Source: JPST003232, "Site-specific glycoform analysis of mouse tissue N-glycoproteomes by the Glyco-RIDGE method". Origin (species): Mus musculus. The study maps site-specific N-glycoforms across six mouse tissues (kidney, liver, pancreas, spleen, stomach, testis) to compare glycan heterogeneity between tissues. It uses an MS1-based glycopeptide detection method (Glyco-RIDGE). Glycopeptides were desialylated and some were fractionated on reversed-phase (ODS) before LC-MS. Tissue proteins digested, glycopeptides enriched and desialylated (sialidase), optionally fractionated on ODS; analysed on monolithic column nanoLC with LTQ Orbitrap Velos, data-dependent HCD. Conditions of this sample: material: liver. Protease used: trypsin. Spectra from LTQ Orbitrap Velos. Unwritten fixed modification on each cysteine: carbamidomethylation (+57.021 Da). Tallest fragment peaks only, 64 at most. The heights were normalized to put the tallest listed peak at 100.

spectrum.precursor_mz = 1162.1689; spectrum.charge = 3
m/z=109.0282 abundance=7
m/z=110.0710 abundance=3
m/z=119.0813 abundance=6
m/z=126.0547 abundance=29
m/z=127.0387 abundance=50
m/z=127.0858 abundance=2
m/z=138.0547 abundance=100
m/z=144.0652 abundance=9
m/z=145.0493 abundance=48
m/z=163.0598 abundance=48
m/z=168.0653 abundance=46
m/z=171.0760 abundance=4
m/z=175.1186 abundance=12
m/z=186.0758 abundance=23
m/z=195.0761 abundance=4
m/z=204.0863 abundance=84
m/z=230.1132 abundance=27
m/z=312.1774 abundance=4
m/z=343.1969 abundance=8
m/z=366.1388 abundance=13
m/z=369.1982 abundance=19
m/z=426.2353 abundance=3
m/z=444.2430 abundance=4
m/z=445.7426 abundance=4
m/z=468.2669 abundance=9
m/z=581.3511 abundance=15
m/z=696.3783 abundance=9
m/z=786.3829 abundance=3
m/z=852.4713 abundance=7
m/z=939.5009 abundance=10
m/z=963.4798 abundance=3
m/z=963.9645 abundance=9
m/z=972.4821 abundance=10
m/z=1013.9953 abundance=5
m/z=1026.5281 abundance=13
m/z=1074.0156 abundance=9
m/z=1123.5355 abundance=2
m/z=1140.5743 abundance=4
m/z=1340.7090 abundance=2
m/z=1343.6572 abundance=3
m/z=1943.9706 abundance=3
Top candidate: TQLTCSLN(HexNAc2Hex7)SSGVDIVGHR, probability 0.90
Formula: C137H230N28O74S
Theoretical neutral mass: 3483.4816 Da
Mass error: +0.9 ppm
Share of listed intensity explained: 66%
Species: Mus musculus
Measured neutral mass: 3483.485 Da
Order not shown by the fragments: T1-Q2, C5-L7, G11-V12
Ions assigned: 138.0547 HexNAc fragment oxonium | 204.0863 HexNAc oxonium | 168.0653 HexNAc-2H2O oxonium | 230.1132 b2 | 186.0758 HexNAc-H2O oxonium | 369.1982 y3 | 581.3511 y5 | 1026.5281 y10 | 366.1388 HexHexNAc oxonium | 175.1186 y1 | 972.4821 Y0(2+) | 939.5009 y9 | 1074.0156 Y1(2+) | 696.3783 y6 | 468.2669 y4 | 144.0652 HexNAc fragment oxonium | 343.1969 b3 | 852.4713 y8 | 1140.5743 y11 | 444.2430 b4 | 312.1774 y2 | 786.3829 b7-H2O | 110.0710 immonium H | 1943.9706 Y0 | 426.2353 b4-H2O